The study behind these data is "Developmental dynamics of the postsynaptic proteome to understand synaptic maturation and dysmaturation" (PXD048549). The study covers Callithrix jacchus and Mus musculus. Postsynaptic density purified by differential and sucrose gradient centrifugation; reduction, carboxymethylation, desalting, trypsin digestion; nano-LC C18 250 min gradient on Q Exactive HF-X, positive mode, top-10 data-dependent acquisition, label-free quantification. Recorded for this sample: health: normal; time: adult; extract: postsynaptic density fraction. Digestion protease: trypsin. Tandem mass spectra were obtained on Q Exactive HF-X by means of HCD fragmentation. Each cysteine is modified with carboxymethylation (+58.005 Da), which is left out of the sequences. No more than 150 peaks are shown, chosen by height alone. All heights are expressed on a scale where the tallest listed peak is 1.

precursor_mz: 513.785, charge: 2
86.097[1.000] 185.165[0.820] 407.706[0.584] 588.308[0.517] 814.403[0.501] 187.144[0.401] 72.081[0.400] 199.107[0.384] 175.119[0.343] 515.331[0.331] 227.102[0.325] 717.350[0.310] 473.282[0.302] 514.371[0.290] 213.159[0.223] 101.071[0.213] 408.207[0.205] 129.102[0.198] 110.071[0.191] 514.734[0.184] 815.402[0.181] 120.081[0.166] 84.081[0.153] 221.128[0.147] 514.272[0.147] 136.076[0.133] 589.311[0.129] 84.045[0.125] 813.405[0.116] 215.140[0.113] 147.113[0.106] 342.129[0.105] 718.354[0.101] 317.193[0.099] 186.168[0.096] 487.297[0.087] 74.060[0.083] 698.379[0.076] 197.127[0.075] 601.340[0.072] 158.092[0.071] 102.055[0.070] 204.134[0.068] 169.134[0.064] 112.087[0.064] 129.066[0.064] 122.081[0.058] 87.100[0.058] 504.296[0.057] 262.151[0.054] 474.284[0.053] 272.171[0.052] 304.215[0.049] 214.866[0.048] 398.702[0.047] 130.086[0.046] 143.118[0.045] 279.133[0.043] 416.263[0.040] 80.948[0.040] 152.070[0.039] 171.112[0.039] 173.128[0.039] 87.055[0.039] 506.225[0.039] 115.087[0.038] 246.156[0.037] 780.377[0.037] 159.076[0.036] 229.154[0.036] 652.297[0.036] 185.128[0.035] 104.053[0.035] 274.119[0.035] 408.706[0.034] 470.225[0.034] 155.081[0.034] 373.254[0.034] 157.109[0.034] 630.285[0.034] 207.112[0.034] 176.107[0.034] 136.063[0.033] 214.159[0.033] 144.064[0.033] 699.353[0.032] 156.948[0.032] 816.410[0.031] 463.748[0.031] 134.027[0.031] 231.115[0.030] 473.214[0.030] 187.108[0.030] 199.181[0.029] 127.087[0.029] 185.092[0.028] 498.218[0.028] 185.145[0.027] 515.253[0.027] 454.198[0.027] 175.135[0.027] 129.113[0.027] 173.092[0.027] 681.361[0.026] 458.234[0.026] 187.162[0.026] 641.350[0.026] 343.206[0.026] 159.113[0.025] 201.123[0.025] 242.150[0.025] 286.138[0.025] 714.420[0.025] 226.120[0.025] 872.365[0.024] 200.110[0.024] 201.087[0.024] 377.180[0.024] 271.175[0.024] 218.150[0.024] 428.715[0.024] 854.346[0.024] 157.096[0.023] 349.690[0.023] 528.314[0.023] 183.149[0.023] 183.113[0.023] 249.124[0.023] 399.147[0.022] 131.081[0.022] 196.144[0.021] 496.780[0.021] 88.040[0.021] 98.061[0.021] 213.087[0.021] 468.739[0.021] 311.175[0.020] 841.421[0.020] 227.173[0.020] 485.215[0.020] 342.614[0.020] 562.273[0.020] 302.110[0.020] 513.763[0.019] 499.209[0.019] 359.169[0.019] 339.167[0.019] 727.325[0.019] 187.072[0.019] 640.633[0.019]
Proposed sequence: VIPEDGVAAR (near certain, 99%)
Molecular formula: C44H75N13O15 | Explained intensity: 57% | Backbone bonds with an ion: 8 of 9 | Protein: 2-oxoglutarate dehydrogenase-like, mitochondrial (OGDHL, U3FC39) | Residues: 870-879 | Organism: Callithrix jacchus | Order not shown by the fragments: V1-I2
Identified fragments: 72.081 imm V, 84.045 imm E-H2O, 86.097 imm L/I, 87.100 imm L/I M+1, 88.040 imm D, 102.055 imm E, 112.087 imm R-NH3, 129.102 int GV-CO, 129.113 imm R, 143.118 int VA-CO, 157.096 int GV, 157.109 y1-H2O, 158.092 y1-NH3, 171.112 int VA, 175.119 y1, 185.165 a2, 186.168 a2 M+1, 199.107 int PE-CO, 200.110 int PE-CO M+1, 213.159 b2, 227.102 int PE, 242.150 int VAA, 246.156 y2, 317.193 y3, 342.129 int PED, 398.702 y8-H2O++, 399.147 int PEDG, 407.706 y8++, 408.207 y8++ M+1, 408.706 y8++ M+2, 416.263 y4, 473.282 y5, 474.284 y5 M+1, 498.218 int PEDGV, 588.308 y6, 589.311 y6 M+1, 717.350 y7, 718.354 y7 M+1, 814.403 y8, 815.402 y8 M+1, 816.410 y8 M+2